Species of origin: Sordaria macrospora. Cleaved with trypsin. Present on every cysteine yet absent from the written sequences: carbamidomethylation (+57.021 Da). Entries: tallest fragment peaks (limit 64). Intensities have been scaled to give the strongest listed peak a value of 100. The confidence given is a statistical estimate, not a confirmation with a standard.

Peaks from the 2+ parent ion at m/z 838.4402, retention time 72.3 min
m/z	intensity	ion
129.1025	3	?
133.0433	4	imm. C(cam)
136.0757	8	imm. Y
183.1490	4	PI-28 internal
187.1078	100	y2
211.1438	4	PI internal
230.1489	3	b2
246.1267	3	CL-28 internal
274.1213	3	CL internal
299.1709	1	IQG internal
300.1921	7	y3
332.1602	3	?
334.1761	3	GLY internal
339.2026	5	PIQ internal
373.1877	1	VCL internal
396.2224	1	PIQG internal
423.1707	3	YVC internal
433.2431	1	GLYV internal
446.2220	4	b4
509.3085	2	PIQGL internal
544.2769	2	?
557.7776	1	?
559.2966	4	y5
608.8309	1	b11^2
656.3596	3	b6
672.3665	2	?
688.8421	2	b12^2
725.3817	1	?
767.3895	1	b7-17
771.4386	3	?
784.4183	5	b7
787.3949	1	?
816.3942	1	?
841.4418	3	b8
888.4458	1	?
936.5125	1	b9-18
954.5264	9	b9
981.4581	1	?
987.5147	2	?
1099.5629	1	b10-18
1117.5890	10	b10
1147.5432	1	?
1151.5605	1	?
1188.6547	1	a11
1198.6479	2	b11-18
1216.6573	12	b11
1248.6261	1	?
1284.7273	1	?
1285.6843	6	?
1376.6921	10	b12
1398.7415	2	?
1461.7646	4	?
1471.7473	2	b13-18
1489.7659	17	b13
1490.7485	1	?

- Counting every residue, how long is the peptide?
  Its length is 15 residues.

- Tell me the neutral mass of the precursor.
  1674.866 Da; that is (m/z − 1.00728) times 2.

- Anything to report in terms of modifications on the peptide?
  None to report.

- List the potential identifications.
  TKTDPIQGLYVCLPA
Estimated probability: 99%
Alternatives: nothing close

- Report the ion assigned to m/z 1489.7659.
  The peak at m/z 1489.7659 is assigned to b13, which represents the first 13 residues (TKTDPIQGLYVCL), charge 1+.

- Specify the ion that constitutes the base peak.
  m/z 187.1078 represents y2, namely the last 2 residues (PA), charge 1+.